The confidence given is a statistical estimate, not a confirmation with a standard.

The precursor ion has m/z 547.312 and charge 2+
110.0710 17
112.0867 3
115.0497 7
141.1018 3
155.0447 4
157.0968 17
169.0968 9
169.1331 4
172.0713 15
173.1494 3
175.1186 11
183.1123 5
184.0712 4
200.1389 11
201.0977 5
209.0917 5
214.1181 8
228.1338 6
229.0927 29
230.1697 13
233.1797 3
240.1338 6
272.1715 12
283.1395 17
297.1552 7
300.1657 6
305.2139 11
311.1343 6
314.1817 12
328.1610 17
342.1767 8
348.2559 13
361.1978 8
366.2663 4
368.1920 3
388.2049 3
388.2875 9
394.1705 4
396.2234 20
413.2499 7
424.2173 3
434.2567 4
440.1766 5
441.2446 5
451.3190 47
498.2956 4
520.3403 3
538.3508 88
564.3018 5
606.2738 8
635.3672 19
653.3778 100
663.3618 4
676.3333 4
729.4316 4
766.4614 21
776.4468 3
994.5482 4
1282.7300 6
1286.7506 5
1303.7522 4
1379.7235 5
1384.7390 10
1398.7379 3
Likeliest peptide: VGGNLDSK(+304.21)
Est. probability: 99%
Formula: C40[13C]7H81N11[15N]2O16; Bonds covered: 7 of 7; Observed mass: 1092.609 Da; Order not shown by the fragments: none
Assignments:
653.38,y3
538.35,y2
451.32,y1
229.09,GGN internal
766.46,y4
635.37,y3-H2O
328.16,b4
157.10,b2
172.07,GN internal
305.21,tag ion
200.14,NL-CO internal
214.12,b3
342.18,GGNL internal
115.05,GG internal
413.25,a5
311.13,b4-NH3
300.17,a4
228.13,NL internal
441.24,b5
994.55,y7
520.34,y2-H2O
424.22,b5-NH3

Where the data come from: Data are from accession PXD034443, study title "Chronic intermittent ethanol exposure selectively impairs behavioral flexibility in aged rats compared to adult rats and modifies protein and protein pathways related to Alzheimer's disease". Taxonomy: Rattus norvegicus. Recorded for this sample: material: hippocampus; time: aged (70 weeks old at start); extract: phosphopeptide enrichment; tmt mix: ethanol gavage and water gavage rats; fraction: 5. Protein digestion was performed with trypsin. Acquisition instrument: Q Exactive HF.